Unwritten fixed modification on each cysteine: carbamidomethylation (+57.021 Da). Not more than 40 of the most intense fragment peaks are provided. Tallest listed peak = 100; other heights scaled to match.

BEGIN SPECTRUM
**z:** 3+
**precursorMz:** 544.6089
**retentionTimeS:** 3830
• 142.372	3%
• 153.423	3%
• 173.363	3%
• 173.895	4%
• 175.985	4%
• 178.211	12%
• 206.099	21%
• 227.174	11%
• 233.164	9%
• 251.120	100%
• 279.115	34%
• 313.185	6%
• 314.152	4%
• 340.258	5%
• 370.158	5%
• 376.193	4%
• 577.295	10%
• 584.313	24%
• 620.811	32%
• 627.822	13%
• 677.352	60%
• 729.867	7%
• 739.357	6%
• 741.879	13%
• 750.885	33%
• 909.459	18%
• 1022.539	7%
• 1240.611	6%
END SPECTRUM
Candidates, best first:
1. MFLSMLGIGPSKTEV and a sodium ion in place of a proton (+21.982 Da), position not fixed by the fragments | 0.90
Organism: Mycolicibacterium smegmatis
Ions assigned: 370.158: y3, 739.357: y7, 909.459: y9, 1022.539: y10, 577.295: y11²⁺, 1240.611: y12, 620.811: y12²⁺, 677.352: y13²⁺, 750.885: y14²⁺, 279.115: b2, 741.879: y14-H2O²⁺, 251.120: a2, 313.185: int(PSK)

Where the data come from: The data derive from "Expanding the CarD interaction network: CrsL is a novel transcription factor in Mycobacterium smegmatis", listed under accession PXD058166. Material from Mycolicibacterium smegmatis was analysed. Recorded for this sample: material: cells; genotype: CarD-FLAG; treatment: anhydrotetracycline induction; dose: 1 ng/mL anhydrotetracycline; time: exponential phase (6 h); medium: Middlebrook 7H9 with 0.2% glycerol and 0.05% Tween 80; extract: anti-FLAG immunoprecipitation eluate. Protease used: trypsin. The instrument in this experiment was Orbitrap Fusion Lumos; ions were fragmented by HCD.